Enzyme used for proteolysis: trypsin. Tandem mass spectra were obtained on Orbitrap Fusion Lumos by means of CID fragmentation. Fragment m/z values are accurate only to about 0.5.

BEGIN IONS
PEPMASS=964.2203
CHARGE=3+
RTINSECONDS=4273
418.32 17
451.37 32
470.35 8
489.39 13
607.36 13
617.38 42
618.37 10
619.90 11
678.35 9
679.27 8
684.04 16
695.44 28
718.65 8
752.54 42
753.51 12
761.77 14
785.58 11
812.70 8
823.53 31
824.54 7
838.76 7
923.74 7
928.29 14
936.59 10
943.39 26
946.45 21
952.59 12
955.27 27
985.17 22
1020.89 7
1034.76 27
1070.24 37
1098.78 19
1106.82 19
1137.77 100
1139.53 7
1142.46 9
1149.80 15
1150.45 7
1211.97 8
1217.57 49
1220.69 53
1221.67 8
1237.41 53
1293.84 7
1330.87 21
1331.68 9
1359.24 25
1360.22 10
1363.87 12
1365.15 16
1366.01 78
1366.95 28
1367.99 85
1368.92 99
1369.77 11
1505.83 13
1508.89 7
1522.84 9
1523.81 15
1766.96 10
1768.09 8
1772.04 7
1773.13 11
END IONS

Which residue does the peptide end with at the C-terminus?
It is lysine (K).

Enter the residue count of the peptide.
The peptide has 22 residues.

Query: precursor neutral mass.
Multiplying (m/z − 1.00728) by 3 gives a neutral mass of 2889.639 Da.

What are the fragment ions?
b1: 418.32
y1: 451.37
b2: 489.39
b3: 617.38
b3 13C: 618.37
y3-NH3: 678.35
y3: 695.44
y4: 752.54
y5: 823.53
y5 13C: 824.54
b15++: 928.29
a6: 936.59
b6-H2O: 946.45
y16-H2O++: 955.27
b16++: 985.17
b17++: 1034.76
b18++: 1070.24
b19++: 1098.78
y19++: 1137.77
y8: 1149.80
b21++: 1220.69
y21++: 1237.41
y12: 1505.83

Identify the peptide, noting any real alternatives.
(tmtpro)-IAQPSYPPARPASTLNVAGPFK(tmtpro)
Conf.: confident, 99%

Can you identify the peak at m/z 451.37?
m/z: 451.37 | Ion: y1 | Description: the last residue (K), charge 1+

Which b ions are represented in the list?
b1, b2, b3, b15, b16, b17, b18, b19 and b21.

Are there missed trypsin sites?
No missed sites.